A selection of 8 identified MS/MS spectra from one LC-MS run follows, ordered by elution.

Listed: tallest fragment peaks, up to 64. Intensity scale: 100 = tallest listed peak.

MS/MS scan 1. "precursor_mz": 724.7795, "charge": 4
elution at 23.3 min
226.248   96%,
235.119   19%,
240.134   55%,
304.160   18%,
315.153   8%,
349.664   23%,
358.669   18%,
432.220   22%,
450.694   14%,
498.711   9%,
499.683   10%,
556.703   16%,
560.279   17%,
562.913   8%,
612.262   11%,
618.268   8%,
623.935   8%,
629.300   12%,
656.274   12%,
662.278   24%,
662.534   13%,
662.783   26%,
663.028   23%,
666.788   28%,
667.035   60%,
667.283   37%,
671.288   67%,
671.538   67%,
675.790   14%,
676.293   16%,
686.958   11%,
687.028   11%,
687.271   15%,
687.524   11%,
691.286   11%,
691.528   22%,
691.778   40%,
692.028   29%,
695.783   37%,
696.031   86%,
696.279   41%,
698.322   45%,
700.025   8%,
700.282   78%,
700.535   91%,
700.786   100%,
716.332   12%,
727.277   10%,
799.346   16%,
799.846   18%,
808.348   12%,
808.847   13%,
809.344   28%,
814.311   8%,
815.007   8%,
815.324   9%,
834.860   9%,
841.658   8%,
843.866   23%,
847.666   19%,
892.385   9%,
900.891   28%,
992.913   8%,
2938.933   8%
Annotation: 304.16 [y2], 432.22 [y3], 560.28 [y4], 727.28 [y5], 814.31 [y6], 808.35 [b14^2+], 843.87 [b15^2+], 562.91 [b15^3+], 900.89 [b16^2+], 629.30 [y5-H3PO4], 315.15 [y5-H3PO4^2+], 716.33 [y6-H3PO4], 358.67 [y6-H3PO4^2+], 499.68 [y8-H3PO4^2+], 556.70 [y9-H3PO4^2+], 240.13 [b2-H2O], 799.35 [b14-H2O^2+], 834.86 [b15-H2O^2+], 992.91 [b18-H3PO4^2+], 700.28 [parent-H3PO4^4+], 700.54 [parent-H3PO4^4+ isotope], 700.79 [parent-H3PO4^4+ 2nd isotope], 799.85 [b14-H2O^2+ isotope], 808.85 [b14^2+ isotope]
Shortlist:
  EKPHSDYEKVDDGDANS[Phospho]DSS[Phospho]QQER	90%
Mods: phosphorylation on S17 and phosphorylation on S20 | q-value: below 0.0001 | Order taken from the database: E1-D14, S17-D18, E23-R24

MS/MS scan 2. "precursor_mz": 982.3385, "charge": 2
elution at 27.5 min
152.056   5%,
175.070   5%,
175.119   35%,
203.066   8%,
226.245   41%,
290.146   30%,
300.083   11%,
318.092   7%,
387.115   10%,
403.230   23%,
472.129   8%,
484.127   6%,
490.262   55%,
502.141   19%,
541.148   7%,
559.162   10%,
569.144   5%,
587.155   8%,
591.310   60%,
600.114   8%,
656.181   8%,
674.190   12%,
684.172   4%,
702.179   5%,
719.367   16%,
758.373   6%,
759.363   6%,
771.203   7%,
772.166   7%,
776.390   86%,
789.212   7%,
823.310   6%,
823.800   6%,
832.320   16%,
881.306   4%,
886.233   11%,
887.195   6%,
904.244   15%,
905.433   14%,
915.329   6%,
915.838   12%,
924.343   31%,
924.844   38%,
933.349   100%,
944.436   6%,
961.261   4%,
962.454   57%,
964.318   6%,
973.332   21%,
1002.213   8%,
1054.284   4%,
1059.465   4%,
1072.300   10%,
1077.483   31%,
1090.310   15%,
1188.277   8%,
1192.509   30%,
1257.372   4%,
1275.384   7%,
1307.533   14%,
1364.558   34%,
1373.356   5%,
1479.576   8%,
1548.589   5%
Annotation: 175.12 [y1], 290.15 [y2], 403.23 [y3], 490.26 [y4], 591.31 [y5], 719.37 [y6], 776.39 [y7], 905.43 [y8], 962.45 [y9], 1077.48 [y10], 1192.51 [y11], 1307.53 [y12], 1364.56 [y13], 1479.58 [y14], 823.80 [y15^2+], 881.31 [y16^2+], 203.07 [b2], 318.09 [b3], 600.11 [b5], 772.17 [b7], 887.20 [b8], 1002.21 [b9], 1188.28 [b11], 1373.36 [b13], 758.37 [y7-H2O], 759.36 [y7-NH3], 944.44 [y9-H2O], 1059.47 [y10-H2O], 832.32 [y16-H3PO4^2+], 300.08 [b3-H2O], 387.12 [b4-H3PO4], 502.14 [b5-H3PO4], 559.16 [b6-H3PO4], 674.19 [b7-H3PO4], 789.21 [b8-H3PO4], 904.24 [b9-H3PO4], 961.26 [b10-H3PO4], 1090.31 [b11-H3PO4], 1275.38 [b13-H3PO4], 175.07 [a2], 933.35 [parent-H3PO4^2+], 973.33 [parent-H2O^2+]
Shortlist:
  SDDS[Phospho]DGDDDGEGQTSLDR	99%
Mods: phosphorylation on S4 | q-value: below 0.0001 | Order taken from the database: S1-D2

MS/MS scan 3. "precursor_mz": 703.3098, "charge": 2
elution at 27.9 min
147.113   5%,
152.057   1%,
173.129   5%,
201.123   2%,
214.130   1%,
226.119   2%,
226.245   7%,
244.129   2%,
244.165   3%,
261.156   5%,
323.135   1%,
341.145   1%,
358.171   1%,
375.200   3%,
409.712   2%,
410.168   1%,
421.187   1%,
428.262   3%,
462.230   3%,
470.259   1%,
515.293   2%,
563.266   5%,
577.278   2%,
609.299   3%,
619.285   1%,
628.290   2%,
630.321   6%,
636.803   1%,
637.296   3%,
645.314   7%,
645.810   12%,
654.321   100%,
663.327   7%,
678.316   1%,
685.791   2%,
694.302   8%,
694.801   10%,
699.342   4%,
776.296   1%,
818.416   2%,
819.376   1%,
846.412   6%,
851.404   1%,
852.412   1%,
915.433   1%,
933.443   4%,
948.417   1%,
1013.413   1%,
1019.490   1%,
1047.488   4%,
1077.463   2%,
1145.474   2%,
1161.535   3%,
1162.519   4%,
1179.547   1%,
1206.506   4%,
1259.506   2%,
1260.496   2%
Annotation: 147.11 [y1], 261.16 [y2], 375.20 [y3], 462.23 [y4], 609.30 [y5], 776.30 [y6], 214.13 [b2], 428.26 [b4], 515.29 [b5], 630.32 [b6], 1259.51 [b11], 244.13 [y2-NH3], 358.17 [y3-NH3], 678.32 [y6-H3PO4], 699.34 [b7-H3PO4], 846.41 [b8-H3PO4], 933.44 [b9-H3PO4], 1013.41 [b9-H2O], 1047.49 [b10-H3PO4], 1161.54 [b11-H3PO4], 654.32 [parent-H3PO4^2+], 694.30 [parent-H2O^2+], 694.80 [parent-NH3^2+], 173.13 [internal-LS-CO], 201.12 [internal-LS]
Shortlist:
  RGTLSDS[Phospho]FSNNK	99%
Mods: phosphorylation on S7 | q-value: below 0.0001 | Order taken from the database: R1-G2, T3-L4

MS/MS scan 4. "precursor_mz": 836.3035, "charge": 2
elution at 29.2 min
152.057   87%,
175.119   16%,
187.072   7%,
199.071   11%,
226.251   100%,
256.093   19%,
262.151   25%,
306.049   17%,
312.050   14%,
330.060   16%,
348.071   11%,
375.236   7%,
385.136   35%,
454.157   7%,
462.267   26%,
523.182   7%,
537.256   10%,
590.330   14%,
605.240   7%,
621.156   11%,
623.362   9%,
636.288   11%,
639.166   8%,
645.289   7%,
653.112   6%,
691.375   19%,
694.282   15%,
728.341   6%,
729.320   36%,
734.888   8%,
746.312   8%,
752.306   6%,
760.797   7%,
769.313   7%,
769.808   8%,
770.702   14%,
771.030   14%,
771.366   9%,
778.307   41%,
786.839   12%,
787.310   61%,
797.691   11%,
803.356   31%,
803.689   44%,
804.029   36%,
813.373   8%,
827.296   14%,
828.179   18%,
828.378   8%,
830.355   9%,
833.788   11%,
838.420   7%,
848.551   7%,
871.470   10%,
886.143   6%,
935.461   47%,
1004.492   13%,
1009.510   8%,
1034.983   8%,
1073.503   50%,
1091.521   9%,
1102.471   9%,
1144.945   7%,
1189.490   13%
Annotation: 175.12 [y1], 262.15 [y2], 375.24 [y3], 462.27 [y4], 590.33 [y5], 691.38 [y6], 838.42 [y7], 935.46 [y8], 1102.47 [y9], 1189.49 [y10], 187.07 [b2], 871.47 [y8-CH4SO], 1004.49 [y9-H3PO4], 1091.52 [y10-H3PO4], 694.28 [y12-H3PO4^2+], 256.09 [b3-H3PO4], 385.14 [b4-H3PO4], 639.17 [b6-H3PO4], 787.31 [parent-H3PO4^2+], 827.30 [parent-H2O^2+]
Shortlist:
  ADS[Phospho]ESS[Phospho]PM[Oxidation]TQSLSR	98%
Mods: phosphorylation on S3, phosphorylation on S6 and oxidation on M8 | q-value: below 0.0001 | Order taken from the database: A1-D2, S3-E4

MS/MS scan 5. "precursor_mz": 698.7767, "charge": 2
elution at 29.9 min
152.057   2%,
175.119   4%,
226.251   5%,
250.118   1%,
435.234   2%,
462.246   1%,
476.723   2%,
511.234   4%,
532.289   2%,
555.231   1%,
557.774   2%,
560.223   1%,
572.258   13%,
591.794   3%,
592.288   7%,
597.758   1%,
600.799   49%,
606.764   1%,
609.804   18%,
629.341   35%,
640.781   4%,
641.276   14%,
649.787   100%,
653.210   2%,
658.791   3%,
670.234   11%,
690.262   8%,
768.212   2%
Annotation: 175.12 [y1], 435.23 [y3], 532.29 [y4], 629.34 [y5], 476.72 [y7^2+], 560.22 [y8^2+], 768.21 [b5], 511.23 [y8-H3PO4^2+], 670.23 [b5-H3PO4], 250.12 [a2], 649.79 [parent-H3PO4^2+], 690.26 [parent-NH3^2+]
Shortlist:
  NYS[Phospho]RS[Phospho]PPPYR	99%
Mods: phosphorylation on S3 and phosphorylation on S5 | Order taken from the database: N1-Y2, R4-S5, P8-Y9

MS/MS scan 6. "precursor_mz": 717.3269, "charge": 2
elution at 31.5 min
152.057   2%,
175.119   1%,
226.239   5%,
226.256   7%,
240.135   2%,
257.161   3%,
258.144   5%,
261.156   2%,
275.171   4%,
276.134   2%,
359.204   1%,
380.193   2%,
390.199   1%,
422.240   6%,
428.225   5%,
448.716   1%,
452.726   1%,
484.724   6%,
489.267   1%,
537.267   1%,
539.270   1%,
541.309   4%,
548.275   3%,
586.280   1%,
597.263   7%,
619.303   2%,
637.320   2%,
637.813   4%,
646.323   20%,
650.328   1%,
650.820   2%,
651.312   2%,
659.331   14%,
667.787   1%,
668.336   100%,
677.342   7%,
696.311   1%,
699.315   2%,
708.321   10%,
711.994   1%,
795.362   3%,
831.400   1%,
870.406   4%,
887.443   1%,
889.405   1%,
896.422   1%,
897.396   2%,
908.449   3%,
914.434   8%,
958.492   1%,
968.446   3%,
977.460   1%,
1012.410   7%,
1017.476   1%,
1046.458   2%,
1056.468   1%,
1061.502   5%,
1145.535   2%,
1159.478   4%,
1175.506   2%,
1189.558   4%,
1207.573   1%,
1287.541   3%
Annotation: 275.17 [y2], 422.24 [y3], 537.27 [y4], 651.31 [y5], 795.36 [y7], 908.45 [y8], 359.20 [b3], 696.31 [b6], 1012.41 [b9], 1159.48 [b10], 1287.54 [b11], 257.16 [y2-H2O], 258.14 [y2-NH3], 977.46 [y9-H3PO4], 428.23 [b4-H3PO4], 541.31 [b5-H3PO4], 914.43 [b9-H3PO4], 1061.50 [b10-H3PO4], 1189.56 [b11-H3PO4], 668.34 [parent-H3PO4^2+], 708.32 [parent-H2O^2+], 276.13 [internal-FQ]
Shortlist:
  RTTS[Phospho]LGSNDFQK	98%
Mods: phosphorylation on S4 | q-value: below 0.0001 | Order taken from the database: R1-T3

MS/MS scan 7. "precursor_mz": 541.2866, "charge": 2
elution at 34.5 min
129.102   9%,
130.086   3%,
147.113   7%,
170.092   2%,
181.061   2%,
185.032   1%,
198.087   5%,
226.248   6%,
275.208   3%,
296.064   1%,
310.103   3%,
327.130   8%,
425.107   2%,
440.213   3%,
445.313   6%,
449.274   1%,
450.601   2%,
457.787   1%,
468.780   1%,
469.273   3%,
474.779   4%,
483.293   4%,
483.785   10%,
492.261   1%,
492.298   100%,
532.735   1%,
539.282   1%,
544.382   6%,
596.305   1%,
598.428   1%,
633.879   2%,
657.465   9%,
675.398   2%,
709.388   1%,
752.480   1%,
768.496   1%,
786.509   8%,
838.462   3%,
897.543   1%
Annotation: 147.11 [y1], 275.21 [y2], 445.31 [y4], 544.38 [y5], 657.47 [y6], 786.51 [y7], 457.79 [y8^2+], 296.06 [b2], 425.11 [b3], 129.10 [y1-H2O], 130.09 [y1-NH3], 768.50 [y7-H2O], 897.54 [y8-NH3], 449.27 [y8-NH3^2+], 198.09 [b2-H3PO4], 327.13 [b3-H3PO4], 440.21 [b4-H3PO4], 539.28 [b5-H3PO4], 596.31 [b6-H3PO4], 709.39 [b7-H3PO4], 492.30 [parent-H3PO4^2+]
Shortlist:
  S[Phospho]QELVGLKK	99%
Mods: phosphorylation on S1 | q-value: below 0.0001 | Order taken from the database: G6-L7

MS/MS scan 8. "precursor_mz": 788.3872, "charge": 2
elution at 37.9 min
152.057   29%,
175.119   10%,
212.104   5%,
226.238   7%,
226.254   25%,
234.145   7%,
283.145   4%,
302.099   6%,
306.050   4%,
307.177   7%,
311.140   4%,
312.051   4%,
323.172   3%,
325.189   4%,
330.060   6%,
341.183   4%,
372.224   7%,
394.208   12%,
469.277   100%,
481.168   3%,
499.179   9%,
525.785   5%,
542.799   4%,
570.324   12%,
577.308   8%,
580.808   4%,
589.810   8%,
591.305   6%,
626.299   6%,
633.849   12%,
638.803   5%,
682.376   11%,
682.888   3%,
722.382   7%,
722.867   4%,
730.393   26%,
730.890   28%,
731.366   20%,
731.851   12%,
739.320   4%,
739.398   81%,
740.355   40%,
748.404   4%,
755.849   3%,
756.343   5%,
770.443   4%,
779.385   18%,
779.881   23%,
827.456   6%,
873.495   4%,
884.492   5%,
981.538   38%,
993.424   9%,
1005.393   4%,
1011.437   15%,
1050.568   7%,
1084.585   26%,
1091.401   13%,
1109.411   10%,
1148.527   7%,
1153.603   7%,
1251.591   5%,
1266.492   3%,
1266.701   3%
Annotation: 175.12 [y1], 873.50 [y8], 1084.59 [y10], 542.80 [y10^2+], 1251.59 [y11], 626.30 [y11^2+], 731.37 [y13^2+], 212.10 [b2], 325.19 [b3], 1153.60 [y11-H3PO4], 577.31 [y11-H3PO4^2+], 1266.70 [y12-H3PO4], 633.85 [y12-H3PO4^2+], 682.38 [y13-H3PO4^2+], 307.18 [b3-H2O], 394.21 [b4-H3PO4], 739.40 [parent-H3PO4^2+], 779.39 [parent-H2O^2+], 779.88 [parent-NH3^2+]
Shortlist:
  NPLS[Phospho]PNSGQANLKR	90%
Mods: phosphorylation on S4 | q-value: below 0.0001 | Order taken from the database: P5-N6, S7-K13

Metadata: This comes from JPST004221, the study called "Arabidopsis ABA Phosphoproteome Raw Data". Organism of origin: Arabidopsis thaliana. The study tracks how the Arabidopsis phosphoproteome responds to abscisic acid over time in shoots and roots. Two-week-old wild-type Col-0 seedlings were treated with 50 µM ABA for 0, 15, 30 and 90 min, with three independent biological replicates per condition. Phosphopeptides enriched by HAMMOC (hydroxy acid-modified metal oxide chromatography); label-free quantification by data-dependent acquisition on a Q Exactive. The sample: strain: Col-0; genotype: wild type; material: shoot; treatment: abscisic acid (ABA); dose: 50 µM; time: 90 min; extract: phosphopeptide enrichment (HAMMOC). Proteolysis: trypsin. Instrument: Q Exactive, HCD.